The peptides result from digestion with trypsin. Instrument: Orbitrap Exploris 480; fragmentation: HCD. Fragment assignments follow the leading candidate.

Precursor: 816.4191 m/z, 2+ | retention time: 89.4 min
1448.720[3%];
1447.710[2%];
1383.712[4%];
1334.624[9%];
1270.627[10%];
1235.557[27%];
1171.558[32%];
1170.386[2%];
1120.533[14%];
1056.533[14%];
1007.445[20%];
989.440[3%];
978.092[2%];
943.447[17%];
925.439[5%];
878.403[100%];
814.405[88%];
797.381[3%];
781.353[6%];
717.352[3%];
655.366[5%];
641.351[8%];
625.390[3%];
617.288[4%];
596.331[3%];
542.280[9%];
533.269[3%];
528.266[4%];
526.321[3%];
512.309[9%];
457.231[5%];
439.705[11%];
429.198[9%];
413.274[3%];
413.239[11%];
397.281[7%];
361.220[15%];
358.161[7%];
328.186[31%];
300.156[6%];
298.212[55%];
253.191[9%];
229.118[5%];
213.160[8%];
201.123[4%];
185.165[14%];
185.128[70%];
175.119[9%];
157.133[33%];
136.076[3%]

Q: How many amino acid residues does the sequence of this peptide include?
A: A total of 15 residues.

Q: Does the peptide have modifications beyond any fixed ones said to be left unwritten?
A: The answer is yes: oxidation on M11.

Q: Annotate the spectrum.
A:
175.119	y1 +R
361.220	y3 +SV
781.353	y7
878.403	y8 +P
439.705	y8++
1007.445	y9 +E
1120.533	y10 +L
1235.557	y11 +D
1334.624	y12 +V
1447.710	y13 +L
185.128	b2 +AI
298.212	b3 +L
397.281	b4 +V
512.309	b5 +D
625.390	b6 +L
717.352	y7-CH4SO
814.405	y8-CH4SO
943.447	y9-CH4SO
989.440	y9-H2O
1056.533	y10-CH4SO
1171.558	y11-CH4SO
1270.627	y12-CH4SO
1383.712	y13-CH4SO
157.133	a2
185.165	LV-CO internal
201.123	DL-CO internal
213.160	LV internal
229.118	DL internal
328.186	LVD internal
358.161	DLE internal
457.231	VDLE internal
1448.720	y13 13C

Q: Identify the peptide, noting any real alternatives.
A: AILVDLEPGTM[Oxidation]DSVR [high, 99%]

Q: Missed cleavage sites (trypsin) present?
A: Zero missed sites.